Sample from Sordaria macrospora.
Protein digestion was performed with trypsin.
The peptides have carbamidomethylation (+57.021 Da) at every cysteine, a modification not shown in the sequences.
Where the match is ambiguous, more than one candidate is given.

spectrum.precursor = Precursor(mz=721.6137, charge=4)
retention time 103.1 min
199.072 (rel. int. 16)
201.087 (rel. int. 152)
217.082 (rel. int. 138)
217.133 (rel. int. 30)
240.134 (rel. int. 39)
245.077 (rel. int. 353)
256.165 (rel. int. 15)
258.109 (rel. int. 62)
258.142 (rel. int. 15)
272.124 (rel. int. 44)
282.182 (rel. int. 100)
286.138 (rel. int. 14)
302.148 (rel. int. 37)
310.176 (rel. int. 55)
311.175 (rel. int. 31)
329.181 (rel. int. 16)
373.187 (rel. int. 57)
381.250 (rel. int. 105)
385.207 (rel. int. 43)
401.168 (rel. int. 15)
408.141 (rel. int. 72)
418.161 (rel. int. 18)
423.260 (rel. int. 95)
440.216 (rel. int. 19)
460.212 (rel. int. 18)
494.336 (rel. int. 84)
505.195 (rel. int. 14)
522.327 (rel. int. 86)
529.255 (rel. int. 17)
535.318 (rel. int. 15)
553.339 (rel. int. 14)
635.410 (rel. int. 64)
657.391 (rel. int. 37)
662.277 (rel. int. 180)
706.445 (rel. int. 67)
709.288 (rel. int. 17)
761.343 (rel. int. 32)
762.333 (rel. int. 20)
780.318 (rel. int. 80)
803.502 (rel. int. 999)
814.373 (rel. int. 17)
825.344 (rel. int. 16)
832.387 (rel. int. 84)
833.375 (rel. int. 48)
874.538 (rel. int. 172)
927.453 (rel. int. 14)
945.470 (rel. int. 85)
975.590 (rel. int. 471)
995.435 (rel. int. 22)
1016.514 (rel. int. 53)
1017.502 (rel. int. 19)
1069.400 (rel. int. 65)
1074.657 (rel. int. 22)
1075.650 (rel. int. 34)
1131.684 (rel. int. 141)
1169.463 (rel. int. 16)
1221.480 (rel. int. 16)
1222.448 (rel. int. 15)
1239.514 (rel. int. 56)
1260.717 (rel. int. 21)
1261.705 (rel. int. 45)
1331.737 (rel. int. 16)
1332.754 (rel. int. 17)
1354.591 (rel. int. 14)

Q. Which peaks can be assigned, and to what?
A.
* 201.09 = internal AE
* 217.08 = a2
* 240.13 = internal APA
* 245.08 = b2
* 256.17 = internal ALA
* 258.11 = internal AEG
* 272.12 = internal AEA
* 282.18 = internal PAI
* 286.14 = internal DVA
* 302.15 = internal PFG
* 310.18 = y2
* 329.18 = internal GVTA
* 373.19 = internal PFGA
* 381.25 = internal PAIV
* 385.21 = internal ALAE
* 401.17 = internal AEAE
* 408.14 = b3
* 423.26 = y3
* 494.34 = internal PAIVL
* 505.20 = b4
* 522.33 = y4
* 635.41 = y5
* 706.45 = y6
* 709.29 = b6
* 780.32 = b7
* 803.50 = y7
* 874.54 = y8
* 975.59 = y9
* 1069.40 = b10
* 1074.66 = y10
* 1131.68 = y11
* 1239.51 = b12
* 1260.72 = y12
* 1331.74 = y13

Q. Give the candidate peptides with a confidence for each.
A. DEYPFGASSDVALAEAEGVTAPAIVLYK (confident)

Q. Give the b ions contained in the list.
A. b2, b3, b4, b6, b7, b10 and b12.

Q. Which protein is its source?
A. Protein disulfide-isomerase (SMACR_00384, A0A8S8ZR77), residues 173 to 200.

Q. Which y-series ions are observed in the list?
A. y2, y3, y4, y5, y6, y7, y8, y9, y10, y11, y12 and y13.